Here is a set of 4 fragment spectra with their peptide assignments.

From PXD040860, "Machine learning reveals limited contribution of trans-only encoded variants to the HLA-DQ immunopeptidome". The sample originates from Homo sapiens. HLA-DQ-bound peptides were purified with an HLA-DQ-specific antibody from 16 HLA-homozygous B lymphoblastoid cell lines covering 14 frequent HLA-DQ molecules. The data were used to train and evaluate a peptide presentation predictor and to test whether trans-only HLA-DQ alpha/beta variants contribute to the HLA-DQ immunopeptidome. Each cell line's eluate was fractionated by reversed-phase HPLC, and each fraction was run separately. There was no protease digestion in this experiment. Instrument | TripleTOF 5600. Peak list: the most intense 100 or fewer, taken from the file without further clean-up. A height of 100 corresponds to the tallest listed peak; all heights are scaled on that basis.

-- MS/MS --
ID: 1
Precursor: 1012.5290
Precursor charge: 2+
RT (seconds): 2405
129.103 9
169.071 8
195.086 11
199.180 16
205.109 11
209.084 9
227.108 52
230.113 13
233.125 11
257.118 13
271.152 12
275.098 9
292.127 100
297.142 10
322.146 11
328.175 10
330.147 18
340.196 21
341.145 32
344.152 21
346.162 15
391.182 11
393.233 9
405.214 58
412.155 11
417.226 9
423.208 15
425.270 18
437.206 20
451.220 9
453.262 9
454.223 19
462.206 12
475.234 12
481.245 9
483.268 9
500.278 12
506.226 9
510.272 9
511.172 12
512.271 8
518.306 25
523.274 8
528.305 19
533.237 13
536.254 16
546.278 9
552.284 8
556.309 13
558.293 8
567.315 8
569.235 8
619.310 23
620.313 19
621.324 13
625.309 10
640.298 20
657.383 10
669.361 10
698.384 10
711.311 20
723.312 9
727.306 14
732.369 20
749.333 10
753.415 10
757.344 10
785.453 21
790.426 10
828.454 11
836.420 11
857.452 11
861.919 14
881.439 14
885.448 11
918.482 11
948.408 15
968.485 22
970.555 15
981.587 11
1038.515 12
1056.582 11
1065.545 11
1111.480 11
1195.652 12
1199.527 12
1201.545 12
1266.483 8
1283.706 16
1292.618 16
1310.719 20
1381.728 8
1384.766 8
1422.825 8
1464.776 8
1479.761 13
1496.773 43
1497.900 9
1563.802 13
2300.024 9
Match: ADPDQITNIAKTIDPELLG (good)
PTMs: none
Matched peaks: 528.305 is y5, 857.452 is y8, 1056.582 is y10, 1283.706 is y12, 1384.766 is y13, 640.298 is b6, 968.485 is b9, 1381.728 is b13, 1496.773 is b14, 861.919 is b16++, 918.482 is b17++, 625.309 is y6-H2O, 1479.761 is b14-NH3

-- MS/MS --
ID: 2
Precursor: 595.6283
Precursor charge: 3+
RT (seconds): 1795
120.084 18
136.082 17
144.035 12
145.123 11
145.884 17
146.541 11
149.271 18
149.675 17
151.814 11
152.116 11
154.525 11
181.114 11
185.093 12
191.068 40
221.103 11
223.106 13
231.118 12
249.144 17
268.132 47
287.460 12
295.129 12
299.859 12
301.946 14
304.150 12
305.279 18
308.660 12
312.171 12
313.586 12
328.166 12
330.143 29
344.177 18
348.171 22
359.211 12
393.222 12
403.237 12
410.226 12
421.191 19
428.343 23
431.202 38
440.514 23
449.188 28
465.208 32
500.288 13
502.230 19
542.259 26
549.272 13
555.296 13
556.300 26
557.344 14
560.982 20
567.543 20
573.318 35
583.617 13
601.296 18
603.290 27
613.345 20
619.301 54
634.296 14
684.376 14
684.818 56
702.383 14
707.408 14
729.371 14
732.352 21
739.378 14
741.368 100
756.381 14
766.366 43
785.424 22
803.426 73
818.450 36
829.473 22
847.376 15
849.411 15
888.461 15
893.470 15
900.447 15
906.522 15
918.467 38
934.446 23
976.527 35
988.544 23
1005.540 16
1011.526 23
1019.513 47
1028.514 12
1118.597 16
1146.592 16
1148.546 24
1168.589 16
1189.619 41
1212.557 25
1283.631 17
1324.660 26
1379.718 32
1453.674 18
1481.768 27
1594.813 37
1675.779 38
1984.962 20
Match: TPSYVAFTDTERLIGD (firm)
PTMs: none
Matched peaks: 191.068 is y2, 304.150 is y3, 702.383 is y6, 803.426 is y7, 918.467 is y8, 1019.513 is y9, 619.301 is b6, 766.366 is b7, 1212.557 is b11, 684.818 is b12++, 741.368 is b13++, 1594.813 is b14, 556.300 is y5-NH3, 684.376 is y6-H2O, 785.424 is y7-H2O, 900.447 is y8-H2O, 1148.546 is y10-H2O, 268.132 is b3-H2O, 601.296 is b6-H2O, 849.411 is b8-H2O, 732.352 is b13-H2O++, 502.230 is internal DTER

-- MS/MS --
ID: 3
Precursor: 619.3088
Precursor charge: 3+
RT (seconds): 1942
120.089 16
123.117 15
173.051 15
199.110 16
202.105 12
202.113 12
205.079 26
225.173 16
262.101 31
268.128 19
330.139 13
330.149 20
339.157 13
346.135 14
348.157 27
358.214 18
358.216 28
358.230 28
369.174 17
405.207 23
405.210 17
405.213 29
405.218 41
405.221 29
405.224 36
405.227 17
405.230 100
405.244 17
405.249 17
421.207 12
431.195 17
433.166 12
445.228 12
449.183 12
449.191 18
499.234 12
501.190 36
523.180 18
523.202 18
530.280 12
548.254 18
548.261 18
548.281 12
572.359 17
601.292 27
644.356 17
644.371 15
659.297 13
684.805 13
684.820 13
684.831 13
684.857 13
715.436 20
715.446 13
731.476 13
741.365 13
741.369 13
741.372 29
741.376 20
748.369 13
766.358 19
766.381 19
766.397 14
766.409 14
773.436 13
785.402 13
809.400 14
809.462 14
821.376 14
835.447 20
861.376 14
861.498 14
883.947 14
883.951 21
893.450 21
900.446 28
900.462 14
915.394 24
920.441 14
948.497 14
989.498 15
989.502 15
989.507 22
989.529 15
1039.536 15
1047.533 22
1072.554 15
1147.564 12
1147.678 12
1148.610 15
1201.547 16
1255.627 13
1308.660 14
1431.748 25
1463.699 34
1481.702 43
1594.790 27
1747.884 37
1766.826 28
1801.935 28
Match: TPSYVAFTDTERLIGDA (firm)
PTMs: none
Matched peaks: 205.079 is y2, 262.101 is y3, 644.371 is y6, 989.498 is y9, 1308.660 is y12, 199.110 is b2, 548.281 is b5, 766.381 is b7, 684.820 is b12++, 1481.702 is b13, 741.369 is b13++, 1594.790 is b14, 1766.826 is b16, 883.947 is b16++, 268.128 is b3-H2O, 431.195 is b4-H2O, 601.292 is b6-H2O, 748.369 is b7-H2O, 1463.699 is b13-H2O, 348.157 is internal PSY, 421.207 is internal SYVA

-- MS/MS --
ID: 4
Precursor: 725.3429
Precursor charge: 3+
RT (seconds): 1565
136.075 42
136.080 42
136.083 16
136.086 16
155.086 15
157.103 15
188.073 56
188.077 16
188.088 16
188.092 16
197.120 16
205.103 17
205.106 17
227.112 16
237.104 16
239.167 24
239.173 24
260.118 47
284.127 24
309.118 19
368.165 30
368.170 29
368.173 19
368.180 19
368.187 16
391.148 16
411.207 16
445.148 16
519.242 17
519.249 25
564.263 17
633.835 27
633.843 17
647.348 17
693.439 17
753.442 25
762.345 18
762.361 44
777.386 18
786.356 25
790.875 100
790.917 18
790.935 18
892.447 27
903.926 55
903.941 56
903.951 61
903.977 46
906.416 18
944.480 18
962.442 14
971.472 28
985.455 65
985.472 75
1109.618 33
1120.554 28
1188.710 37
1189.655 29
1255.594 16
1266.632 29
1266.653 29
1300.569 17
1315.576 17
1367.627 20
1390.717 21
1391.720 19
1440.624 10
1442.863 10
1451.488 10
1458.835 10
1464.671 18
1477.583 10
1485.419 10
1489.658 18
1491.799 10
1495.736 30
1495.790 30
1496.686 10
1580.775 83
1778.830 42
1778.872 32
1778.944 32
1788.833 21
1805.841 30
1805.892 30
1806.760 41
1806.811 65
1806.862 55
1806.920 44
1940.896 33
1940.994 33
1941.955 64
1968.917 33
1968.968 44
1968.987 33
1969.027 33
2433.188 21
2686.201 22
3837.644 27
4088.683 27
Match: RMEPRAPWIEQEGPEYW (good)
PTMs: none
Matched peaks: 368.165 is y2, 1266.632 is b10, 633.835 is b10++, 762.361 is b12++, 1580.775 is b13, 790.875 is b13++, 1806.862 is b15, 903.926 is b15++, 985.472 is b16++, 411.207 is b7-NH3++, 1120.554 is b9-NH3, 1788.833 is b15-H2O, 1778.872 is a15, 284.127 is internal EGP, 136.075 is immonium Y